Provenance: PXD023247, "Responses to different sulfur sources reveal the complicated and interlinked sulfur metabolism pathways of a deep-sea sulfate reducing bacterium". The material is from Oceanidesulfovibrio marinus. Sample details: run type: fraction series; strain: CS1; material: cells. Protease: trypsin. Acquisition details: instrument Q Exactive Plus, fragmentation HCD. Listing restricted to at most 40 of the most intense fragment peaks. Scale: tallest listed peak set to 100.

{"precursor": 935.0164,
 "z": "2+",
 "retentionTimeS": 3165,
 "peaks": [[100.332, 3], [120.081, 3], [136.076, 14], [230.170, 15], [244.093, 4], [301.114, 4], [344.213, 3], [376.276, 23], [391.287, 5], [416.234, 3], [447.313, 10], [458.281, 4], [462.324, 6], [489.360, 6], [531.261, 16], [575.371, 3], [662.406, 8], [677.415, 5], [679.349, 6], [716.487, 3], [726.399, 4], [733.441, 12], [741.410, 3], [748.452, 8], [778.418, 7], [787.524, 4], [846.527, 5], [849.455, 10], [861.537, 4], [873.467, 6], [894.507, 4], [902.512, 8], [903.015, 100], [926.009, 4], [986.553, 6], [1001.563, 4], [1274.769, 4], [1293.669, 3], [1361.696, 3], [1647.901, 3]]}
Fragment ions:
- y(1), 376.276
- y(2), 489.360
- y(4), 716.487
- y(5), 787.524
- b(2), 416.234
- b(3), 531.261
- y(10)-CH4SO, 1274.769
- precursor-CH4SO(2+), 903.015
- precursor-H2O(2+), 926.009
- imm(F), 120.081
- cleaved tag, 230.170
Best match: [+229.1629]-GEDGM[+15.9949]SFIANLLK[+229.1629]
ID confidence: very high
Competing matches: none in contention
Calculated mass: 1868.0119 Da; Precursor error: +3.4 ppm; Intensity explained: 53%; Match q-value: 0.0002; Measured neutral mass: 1868.018 Da